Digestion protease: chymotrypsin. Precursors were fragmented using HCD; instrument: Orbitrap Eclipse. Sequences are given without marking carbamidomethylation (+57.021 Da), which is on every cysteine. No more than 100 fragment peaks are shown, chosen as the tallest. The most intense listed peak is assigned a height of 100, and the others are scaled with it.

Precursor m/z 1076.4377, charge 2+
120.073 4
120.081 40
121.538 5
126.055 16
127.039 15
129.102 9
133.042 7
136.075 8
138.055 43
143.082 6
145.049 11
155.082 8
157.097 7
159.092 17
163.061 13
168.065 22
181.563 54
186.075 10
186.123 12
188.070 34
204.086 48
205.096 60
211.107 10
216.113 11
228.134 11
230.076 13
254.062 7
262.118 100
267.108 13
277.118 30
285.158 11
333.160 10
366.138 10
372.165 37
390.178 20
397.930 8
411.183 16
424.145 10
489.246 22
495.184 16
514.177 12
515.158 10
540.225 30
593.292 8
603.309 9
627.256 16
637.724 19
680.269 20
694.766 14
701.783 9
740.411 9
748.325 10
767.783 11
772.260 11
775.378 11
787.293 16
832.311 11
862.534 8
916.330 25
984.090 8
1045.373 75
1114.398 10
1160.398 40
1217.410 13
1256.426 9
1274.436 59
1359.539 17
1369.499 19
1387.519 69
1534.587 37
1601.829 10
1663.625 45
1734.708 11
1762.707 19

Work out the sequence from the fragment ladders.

Charge 2+ and m/z 1076.4377 put the neutral mass of the precursor at 2150.861 Da.

y ladder, starting at 19.018 for water plus a proton, read from the C-terminus:
y1 205.096: +186.078 = W
y2 262.118: +57.022 = G
y3 333.160: +71.042 = A
y4 390.178: +57.018 = G
y5 489.246: +99.068 = V
Subtract the last y ion from the whole peptide (MH+): 1662.62 = an unassigned stretch

b series (read from the N-terminus; start 1.007, a proton):
b ion 411.183: +410.176 = an unassigned stretch
b ion 540.225: +129.042 = E
b ion 627.256: +87.031 = S
b ion 787.293: +160.037 = C(+57.02)
b ion 916.330: +129.037 = E
b ion 1045.373: +129.043 = E
b ion 1160.398: +115.025 = maybe D
b ion 1217.410: +57.012 = G
b ion 1274.436: +57.026 = G
b ion 1387.519: +113.083 = L/I
b ion 1534.587: +147.068 = F
b ion 1663.625: +129.038 = E
b ion 1762.707: +99.082 = V

Result: {410.176}ESCEE{115.025}GGLFEVGAGW, incomplete where a mass is shown. Any L could be I.

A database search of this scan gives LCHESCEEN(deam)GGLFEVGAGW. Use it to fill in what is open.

The gap of 410.176 is LC(cam)H, calculated 410.174.
The gap of 115.025 is N(deam), calculated 115.027.
Calculated mass 2150.867 Da; observed 2150.861 Da.

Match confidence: near certain, 99%
Annotated peaks:
* 262.118 = y2
* 1045.373 = b8
* 1387.519 = b12
* 205.096 = y1
* 1274.436 = b11
* 1663.625 = b14
* 120.081 = imm. F
* 1160.398 = b9
* 1534.587 = b13
* 372.165 = y4-H2O
* 540.225 = b4
* 277.118 = FE internal
* 916.330 = b7
* 489.246 = y5
* 390.178 = y4
* 637.724 = b11 2+
* 1369.499 = b12-H2O
* 1762.707 = b15
* 159.092 = imm. W
* 1359.539 = a12
* 627.256 = b5
* 787.293 = b6
* 411.183 = b3
* 1217.410 = b10
* 230.076 = N(deam)GG internal
* 267.108 = HE internal
* 285.158 = VGAG internal
* 832.311 = b14 2+
* 1734.708 = a15
* 228.134 = GGL internal
* 333.160 = y3
* 1256.426 = b11-H2O
* 129.102 = VG-CO internal
* 133.042 = imm. C(cam)
* 157.097 = VG internal